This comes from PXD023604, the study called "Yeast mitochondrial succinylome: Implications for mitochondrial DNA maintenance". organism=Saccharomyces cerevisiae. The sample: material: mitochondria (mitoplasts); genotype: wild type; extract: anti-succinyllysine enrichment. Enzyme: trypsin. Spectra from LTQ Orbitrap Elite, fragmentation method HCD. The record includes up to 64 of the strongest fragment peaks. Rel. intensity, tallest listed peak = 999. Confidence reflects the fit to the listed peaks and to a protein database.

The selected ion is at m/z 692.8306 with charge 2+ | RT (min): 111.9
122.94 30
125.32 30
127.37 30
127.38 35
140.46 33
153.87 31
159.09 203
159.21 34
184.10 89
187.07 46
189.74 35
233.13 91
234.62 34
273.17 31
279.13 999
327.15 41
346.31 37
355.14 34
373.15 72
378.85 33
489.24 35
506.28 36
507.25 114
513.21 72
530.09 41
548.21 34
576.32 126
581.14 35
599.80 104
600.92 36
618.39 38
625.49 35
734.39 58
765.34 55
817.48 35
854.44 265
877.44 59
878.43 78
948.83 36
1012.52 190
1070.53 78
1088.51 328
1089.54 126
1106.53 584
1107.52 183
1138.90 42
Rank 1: EGWGTPHIK(succ)PY
Reliability: 0.90
PTMs: succinylation on K9
Calculated mass: 1383.6459 Da
Precursor error: +0.5 ppm
Intensity explained: 68%
Source protein: Branched-chain-amino-acid aminotransferase, mitochondrial (BAT1, P38891)
Precursor neutral mass: 1383.647 Da
Order taken from the database: E1-G2, G4-T5, P6-H7, P10-Y11
Peaks accounted for:
122.94 30 ?
125.32 30 ?
127.37 30 ?
127.38 35 ?
140.46 33 ?
153.87 31 ?
159.09 203 imm. W
159.21 34 ?
184.10 89 ?
187.07 46 b(2)
189.74 35 ?
233.13 91 ?
234.62 34 ?
273.17 31 ?
279.13 999 y(2)
327.15 41 ?
346.31 37 ?
355.14 34 b(3)-H2O
373.15 72 b(3)
378.85 33 ?
489.24 35 ?
506.28 36 ?
507.25 114 y(3)
513.21 72 b(5)-H2O
530.09 41 ?
548.21 34 ?
576.32 126 int PHIK(succ)
581.14 35 ?
599.80 104 y(9)(2+)
600.92 36 ?
618.39 38 ?
625.49 35 ?
734.39 58 ?
765.34 55 b(7)
817.48 35 ?
854.44 265 y(6)
877.44 59 ?
878.43 78 b(8)
948.83 36 ?
1012.52 190 y(8)
1070.53 78 ?
1088.51 328 b(9)-H2O
1089.54 126 ?
1106.53 584 b(9)
1107.52 183 ?
1138.90 42 ?